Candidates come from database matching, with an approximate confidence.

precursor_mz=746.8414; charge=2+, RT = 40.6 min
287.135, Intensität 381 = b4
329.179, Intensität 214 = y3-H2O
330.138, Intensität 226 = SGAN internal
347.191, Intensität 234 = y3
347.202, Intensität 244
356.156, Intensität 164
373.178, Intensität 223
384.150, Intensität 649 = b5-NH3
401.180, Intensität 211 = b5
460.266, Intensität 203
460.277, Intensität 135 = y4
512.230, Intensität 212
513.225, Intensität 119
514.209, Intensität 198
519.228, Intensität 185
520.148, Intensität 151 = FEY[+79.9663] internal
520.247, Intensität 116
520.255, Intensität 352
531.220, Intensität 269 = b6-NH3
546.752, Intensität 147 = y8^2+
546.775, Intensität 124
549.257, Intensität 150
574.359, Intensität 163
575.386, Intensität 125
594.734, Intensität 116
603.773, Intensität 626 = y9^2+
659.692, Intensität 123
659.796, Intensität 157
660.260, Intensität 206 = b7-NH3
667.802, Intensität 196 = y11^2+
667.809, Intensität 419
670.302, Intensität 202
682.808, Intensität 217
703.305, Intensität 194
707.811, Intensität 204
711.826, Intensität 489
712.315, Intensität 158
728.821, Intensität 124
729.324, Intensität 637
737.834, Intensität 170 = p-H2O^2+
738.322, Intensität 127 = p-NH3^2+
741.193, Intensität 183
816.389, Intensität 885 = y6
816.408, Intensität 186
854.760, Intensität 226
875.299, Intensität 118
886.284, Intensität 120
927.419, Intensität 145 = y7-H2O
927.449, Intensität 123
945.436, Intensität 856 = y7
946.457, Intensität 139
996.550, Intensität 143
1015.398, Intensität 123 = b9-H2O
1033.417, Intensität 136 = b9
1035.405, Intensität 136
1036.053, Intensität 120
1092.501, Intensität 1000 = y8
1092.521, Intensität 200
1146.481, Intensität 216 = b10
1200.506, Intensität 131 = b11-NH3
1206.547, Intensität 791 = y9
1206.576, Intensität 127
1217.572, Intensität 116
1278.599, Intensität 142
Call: ASGANFEY[+79.9663]IIAEK
Posterior probability: 0.99
Modifications: phosphorylation on Y8 | Molecular formula: C64H98N15O24P | Calculated monoisotopic mass: 1491.6647 Da | Precursor mass error: +2.4 ppm | Explained intensity: 52% | Backbone bonds with an ion: 7 of 12 | Organism: Homo sapiens | Precursor neutral mass: 1491.668 Da | Termini: one end was not made by the enzyme

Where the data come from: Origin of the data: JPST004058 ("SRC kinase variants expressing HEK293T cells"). Organism(s): Homo sapiens. Experimental condition: strain: HEK293T; material: cell lysate; extract: TiO2 phosphopeptide enrichment. For digestion, trypsin was used.